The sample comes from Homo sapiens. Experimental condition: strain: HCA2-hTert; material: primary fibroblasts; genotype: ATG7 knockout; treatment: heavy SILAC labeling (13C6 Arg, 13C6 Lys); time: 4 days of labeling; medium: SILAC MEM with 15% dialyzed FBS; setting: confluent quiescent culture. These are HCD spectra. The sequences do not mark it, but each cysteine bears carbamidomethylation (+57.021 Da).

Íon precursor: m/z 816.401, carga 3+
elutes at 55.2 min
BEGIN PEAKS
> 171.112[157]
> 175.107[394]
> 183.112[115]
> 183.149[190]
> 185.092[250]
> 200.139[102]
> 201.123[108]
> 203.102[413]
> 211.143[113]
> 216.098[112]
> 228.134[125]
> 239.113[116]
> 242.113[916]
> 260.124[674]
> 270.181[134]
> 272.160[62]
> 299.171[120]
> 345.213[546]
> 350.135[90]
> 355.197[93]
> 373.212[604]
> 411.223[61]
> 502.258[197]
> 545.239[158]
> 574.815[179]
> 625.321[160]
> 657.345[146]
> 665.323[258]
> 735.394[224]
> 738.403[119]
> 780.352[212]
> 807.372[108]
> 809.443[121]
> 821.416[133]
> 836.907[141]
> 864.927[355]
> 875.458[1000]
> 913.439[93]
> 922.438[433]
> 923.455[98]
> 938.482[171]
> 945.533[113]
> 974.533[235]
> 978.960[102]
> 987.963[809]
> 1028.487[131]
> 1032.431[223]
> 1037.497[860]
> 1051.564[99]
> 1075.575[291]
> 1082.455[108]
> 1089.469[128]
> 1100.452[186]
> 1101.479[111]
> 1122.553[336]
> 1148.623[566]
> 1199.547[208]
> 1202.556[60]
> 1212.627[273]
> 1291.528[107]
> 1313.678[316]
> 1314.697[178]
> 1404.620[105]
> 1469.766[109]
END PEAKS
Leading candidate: TTGIVMDSGDGVTHTVPIYEGNAL
Confidence: 60%
Also possible: anything else (confidence 40%)
Observed mass: 2446.181 Da
Fragment assignments: b2 (203.102), b3 (260.124), b4 (373.212), b20²⁺ (1037.497), y3-H2O (299.171), b2-H2O (185.092), b3-H2O (242.113), b4-H2O (355.197), b20-H2O²⁺ (1028.487), a2 (175.107), a4 (345.213), int(GIV) (270.181), int(TGI) (272.160), int(YEG) (350.135)